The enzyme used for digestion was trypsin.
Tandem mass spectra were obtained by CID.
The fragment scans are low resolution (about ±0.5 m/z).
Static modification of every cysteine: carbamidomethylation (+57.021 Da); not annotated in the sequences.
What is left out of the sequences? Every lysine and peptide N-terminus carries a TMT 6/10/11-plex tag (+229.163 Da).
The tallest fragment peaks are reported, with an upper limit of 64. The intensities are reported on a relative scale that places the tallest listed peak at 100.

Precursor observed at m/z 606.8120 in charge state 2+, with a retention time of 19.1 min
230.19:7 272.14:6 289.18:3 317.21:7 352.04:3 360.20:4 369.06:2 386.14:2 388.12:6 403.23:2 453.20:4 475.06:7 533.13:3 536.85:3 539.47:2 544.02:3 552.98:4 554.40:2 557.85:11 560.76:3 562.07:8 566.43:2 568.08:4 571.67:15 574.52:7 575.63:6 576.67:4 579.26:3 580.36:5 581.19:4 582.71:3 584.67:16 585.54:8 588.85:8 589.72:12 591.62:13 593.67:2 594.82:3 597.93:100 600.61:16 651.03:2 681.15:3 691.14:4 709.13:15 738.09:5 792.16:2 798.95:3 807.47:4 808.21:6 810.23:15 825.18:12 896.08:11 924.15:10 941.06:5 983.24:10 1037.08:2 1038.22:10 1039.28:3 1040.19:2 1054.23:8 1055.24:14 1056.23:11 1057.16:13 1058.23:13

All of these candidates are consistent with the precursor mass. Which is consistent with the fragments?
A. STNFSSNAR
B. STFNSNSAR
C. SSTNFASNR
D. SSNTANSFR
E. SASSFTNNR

Pick E, SASSFTNNR. A count of matched b and y ions gives 5 for A, 3 for B, 5 for C, 3 for D and 14 for E.

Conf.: almost certain, 99%
What each peak is: 388.12 b2 | 475.06 b3 | 544.02 b4-H2O | 562.07 b4 | 597.93 parent-H2O 2+ | 651.03 y5 | 681.15 a5 | 691.14 b5-H2O | 709.13 b5 | 738.09 y6 | 792.16 b6-H2O | 808.21 y7-NH3 | 810.23 b6 | 825.18 y7 | 896.08 y8 | 924.15 b7 | 1038.22 b8 | 1039.28 b8 isotope